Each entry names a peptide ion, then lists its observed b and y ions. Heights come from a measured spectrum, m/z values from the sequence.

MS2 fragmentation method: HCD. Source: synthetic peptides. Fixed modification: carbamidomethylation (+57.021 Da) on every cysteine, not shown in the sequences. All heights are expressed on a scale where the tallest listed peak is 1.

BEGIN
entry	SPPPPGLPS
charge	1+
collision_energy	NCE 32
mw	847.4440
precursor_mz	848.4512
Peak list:
[664.366,1.000] <y7>
[567.314,0.910] <y6>
[646.356,0.243] <b7>
[282.145,0.199] <b3>
[761.419,0.176] <y8>
[185.092,0.169] <b2>
[203.103,0.149] <y2>
[470.261,0.125] <y5>
[379.198,0.060] <b4>
[533.272,0.031] <b6>
[316.187,0.014] <y3>
[743.409,0.008] <b8>
[476.250,0.006] <b5>
END

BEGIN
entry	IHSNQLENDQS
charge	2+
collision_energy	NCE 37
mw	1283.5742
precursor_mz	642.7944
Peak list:
[580.284,1.000] <b5>
[251.150,0.826] <b2>
[693.368,0.570] <b6>
[822.410,0.325] <b7>
[452.225,0.228] <b4>
[338.182,0.219] <b3>
[1051.480,0.145] <b9>
[106.050,0.111] <y1>
[936.453,0.081] <b8>
[290.646,0.066] <b5(2+)>
END

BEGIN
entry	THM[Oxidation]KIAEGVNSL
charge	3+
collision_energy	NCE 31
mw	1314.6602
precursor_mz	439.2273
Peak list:
[132.102,1.000] <y1>
[239.114,0.675] <b2>
[219.134,0.553] <y2>
[442.718,0.354] <b8(2+)>
[492.253,0.348] <b9(2+)>
[627.328,0.205] <b5>
[386.149,0.178] <b3>
[549.274,0.175] <b10(2+)>
[314.168,0.129] <b5(2+)>
[110.071,0.116] <immonium H>
END

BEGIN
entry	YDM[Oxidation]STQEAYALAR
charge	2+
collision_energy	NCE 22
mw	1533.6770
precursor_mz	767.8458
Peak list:
[628.801,1.000] <y11(2+)>
[1109.559,0.999] <y10>
[921.479,0.986] <y8>
[793.420,0.899] <y7>
[430.277,0.678] <y4>
[664.378,0.671] <y6>
[426.133,0.623] <b3>
[593.341,0.610] <y5>
[1022.527,0.607] <y9>
[246.156,0.504] <y2>
[359.240,0.394] <y3>
[686.314,0.240] <y12(2+)>
[175.119,0.224] <y1>
[513.165,0.209] <b4>
[942.351,0.208] <b8>
[742.271,0.203] <b6>
[1105.414,0.180] <b9>
[1176.451,0.171] <b10>
[871.314,0.170] <b7>
[1289.535,0.159] <b11>
[279.098,0.156] <b2>
[614.213,0.151] <b5>
[1256.594,0.124] <y11>
[1371.621,0.075] <y12>
[1360.573,0.072] <b12>
END

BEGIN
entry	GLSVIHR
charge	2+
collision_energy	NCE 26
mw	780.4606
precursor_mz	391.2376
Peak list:
[611.362,1.000] <y5>
[425.262,0.513] <y3>
[306.185,0.420] <y5(2+)>
[171.113,0.238] <b2>
[524.330,0.227] <y4>
[312.178,0.173] <y2>
[175.119,0.152] <y1>
[258.145,0.127] <b3>
[362.727,0.070] <y6(2+)>
[262.669,0.058] <y4(2+)>
[357.213,0.030] <b4>
[607.356,0.019] <b6>
END

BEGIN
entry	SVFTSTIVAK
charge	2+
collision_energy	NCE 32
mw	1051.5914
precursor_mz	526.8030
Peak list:
[866.498,1.000] <y8>
[719.430,0.505] <y7>
[187.108,0.490] <b2>
[618.382,0.425] <y6>
[317.218,0.151] <y3>
[218.150,0.089] <y2>
[531.350,0.067] <y5>
[433.753,0.051] <y8(2+)>
[430.302,0.047] <y4>
[334.176,0.047] <b3>
[147.113,0.042] <y1>
[435.224,0.013] <b4>
[360.219,0.007] <y7(2+)>
[965.567,0.002] <y9>
END

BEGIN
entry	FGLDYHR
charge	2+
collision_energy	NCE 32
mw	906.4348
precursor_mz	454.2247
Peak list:
[760.374,1.000] <y6>
[590.268,0.954] <y4>
[475.241,0.898] <y3>
[175.119,0.438] <y1>
[703.352,0.356] <y5>
[205.097,0.334] <b2>
[312.178,0.201] <y2>
[380.690,0.157] <y6(2+)>
[352.180,0.119] <y5(2+)>
[295.638,0.083] <y4(2+)>
[433.208,0.035] <b4>
[318.181,0.023] <b3>
[733.330,0.003] <b6>
END

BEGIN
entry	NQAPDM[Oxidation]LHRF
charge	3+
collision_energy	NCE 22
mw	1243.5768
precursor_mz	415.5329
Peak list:
[466.226,1.000] <y7(2+)>
[501.745,0.695] <y8(2+)>
[243.109,0.151] <b2>
[417.700,0.049] <y6(2+)>
[459.246,0.047] <y3>
[314.146,0.039] <b3>
[322.187,0.032] <y2>
[360.187,0.029] <y5(2+)>
[166.086,0.023] <y1>
[572.330,0.020] <y4>
[565.774,0.018] <y9(2+)>
[834.393,0.015] <y6>
[719.366,0.009] <y5>
[931.445,0.008] <y7>
[230.127,0.006] <y3(2+)>
[286.669,0.003] <y4(2+)>
[526.226,0.003] <b5>
[411.199,0.002] <b4>
END

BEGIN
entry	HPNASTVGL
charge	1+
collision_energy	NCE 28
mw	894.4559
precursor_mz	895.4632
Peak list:
[235.119,1.000] <b2>
[758.404,0.970] <y8>
[707.347,0.665] <b7>
[661.352,0.331] <y7>
[764.369,0.271] <b8>
[608.279,0.229] <b6>
[420.199,0.177] <b4>
[507.231,0.148] <b5>
[349.162,0.119] <b3>
[476.271,0.074] <y5>
[288.192,0.046] <y3>
END

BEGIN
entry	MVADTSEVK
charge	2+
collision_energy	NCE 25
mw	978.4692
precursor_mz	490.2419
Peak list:
[749.368,1.000] <y7>
[231.116,0.482] <b2>
[848.436,0.156] <y8>
[678.330,0.112] <y6>
[563.304,0.072] <y5>
[246.181,0.045] <y2>
[302.153,0.044] <b3>
[424.722,0.027] <y8(2+)>
[147.113,0.018] <y1>
[462.256,0.017] <y4>
[417.180,0.012] <b4>
[375.224,0.005] <y3>
[734.303,0.005] <b7>
[518.228,0.005] <b5>
[375.187,0.004] <y7(2+)>
[833.371,0.002] <b8>
[605.260,0.001] <b6>
END

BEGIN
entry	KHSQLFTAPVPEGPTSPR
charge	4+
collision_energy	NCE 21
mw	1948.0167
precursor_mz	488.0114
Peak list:
[420.714,1.000] <y8(2+)>
[555.309,0.991] <b10(2+)>
[505.775,0.453] <b9(2+)>
[457.248,0.407] <b8(2+)>
[614.326,0.302] <y6>
[279.156,0.282] <y5(2+)>
[557.304,0.254] <y5>
[307.666,0.177] <y6(2+)>
[840.421,0.155] <y8>
[743.368,0.117] <y7>
[668.356,0.110] <b12(2+)>
[460.251,0.093] <y4>
[913.489,0.089] <b8>
[696.867,0.073] <b13(2+)>
[1109.610,0.060] <b10>
[497.265,0.056] <b14(3+)>
[359.204,0.046] <y3>
[518.775,0.035] <y10(2+)>
[603.835,0.035] <b11(2+)>
[371.206,0.034] <b6(2+)>
[337.519,0.028] <b9(3+)>
[445.907,0.027] <b12(3+)>
[402.893,0.027] <b11(3+)>
[842.439,0.027] <y16(2+)>
[842.452,0.027] <b7>
[470.248,0.023] <y9(2+)>
[464.914,0.019] <b13(3+)>
[741.404,0.017] <b6>
[272.172,0.016] <y2>
[594.336,0.016] <b5>
[554.293,0.014] <y11(2+)>
[481.252,0.009] <b4>
[266.161,0.007] <b2>
[745.394,0.007] <b14(2+)>
[370.542,0.006] <b10(3+)>
[175.119,0.006] <y1>
[678.351,0.005] <y13(2+)>
[530.947,0.004] <b15(3+)>
[939.489,0.004] <y9>
END

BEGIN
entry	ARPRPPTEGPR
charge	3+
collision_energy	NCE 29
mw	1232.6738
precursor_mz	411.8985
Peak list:
[503.775,1.000] <y9(2+)>
[481.762,0.366] <b9(2+)>
[458.236,0.263] <y4>
[453.251,0.258] <b8(2+)>
[329.193,0.210] <y3>
[377.198,0.201] <y7(2+)>
[175.119,0.193] <y1>
[753.389,0.109] <y7>
[656.336,0.104] <y6>
[228.146,0.094] <b2>
END

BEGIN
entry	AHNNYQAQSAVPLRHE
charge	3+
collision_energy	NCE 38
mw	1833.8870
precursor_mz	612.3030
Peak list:
[651.357,1.000] <y5>
[209.103,0.312] <b2>
[600.253,0.229] <b5>
[437.189,0.223] <b4>
[728.311,0.212] <b6>
[908.495,0.196] <y8>
[326.182,0.178] <y5(2+)>
[285.119,0.165] <y2>
[750.426,0.142] <y6>
[821.463,0.118] <y7>
[799.348,0.110] <b7>
[554.299,0.103] <y10(2+)>
[554.305,0.103] <y4>
[323.146,0.101] <b3>
[364.659,0.084] <b6(2+)>
[441.220,0.072] <y3>
[300.630,0.055] <b5(2+)>
[400.178,0.054] <b7(2+)>
[1107.591,0.047] <y10>
[1036.553,0.039] <y9>
[148.060,0.028] <y1>
[927.407,0.025] <b8>
[507.723,0.023] <b9(2+)>
[1014.439,0.016] <b9>
[1085.476,0.014] <b10>
[1235.649,0.007] <y11>
[464.207,0.007] <b8(2+)>
[375.716,0.005] <y6(2+)>
END

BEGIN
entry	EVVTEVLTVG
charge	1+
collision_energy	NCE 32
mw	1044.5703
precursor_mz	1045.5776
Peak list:
[558.277,1.000] <b5>
[429.234,0.560] <b4>
[657.345,0.525] <b6>
[229.118,0.444] <b2>
[328.187,0.378] <b3>
[770.429,0.066] <b7>
[871.477,0.022] <b8>
[175.108,0.021] <y2>
[276.155,0.018] <y3>
END